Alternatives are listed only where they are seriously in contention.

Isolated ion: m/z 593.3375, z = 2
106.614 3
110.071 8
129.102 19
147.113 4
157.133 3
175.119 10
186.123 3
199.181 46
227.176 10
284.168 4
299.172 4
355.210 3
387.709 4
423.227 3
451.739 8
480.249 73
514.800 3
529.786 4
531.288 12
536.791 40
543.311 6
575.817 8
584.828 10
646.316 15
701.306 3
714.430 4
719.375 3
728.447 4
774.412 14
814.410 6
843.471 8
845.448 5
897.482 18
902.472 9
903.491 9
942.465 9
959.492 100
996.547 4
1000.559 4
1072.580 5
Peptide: LIGGAKDNLER
Confidence: 0.99
Modified residues: none | Formula: C50H88N16O17 | Precursor mass error: +7.7 ppm | Explained intensity: 72% | Bond coverage: 8 of 10 | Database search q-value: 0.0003 | Measured neutral mass: 1184.660 Da | Cleavage: one end was not made by the enzyme
Ion assignments: 175.119 = y1 | 531.288 = y4 | 646.316 = y5 | 774.412 = y6 | 387.709 = y6²⁺ | 845.448 = y7 | 423.227 = y7²⁺ | 902.472 = y8 | 451.739 = y8²⁺ | 959.492 = y9 | 480.249 = y9²⁺ | 1072.580 = y10 | 536.791 = y10²⁺ | 227.176 = b2 | 942.465 = y9-NH3 | 199.181 = a2 | 299.172 = internal IGGA

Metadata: Species listed for the study: Cellulophaga lytica and Pseudosulfitobacter pseudonitzschiae. The digest was prepared with trypsin. The instrument in this experiment was Orbitrap Exploris 480; ions were fragmented by HCD.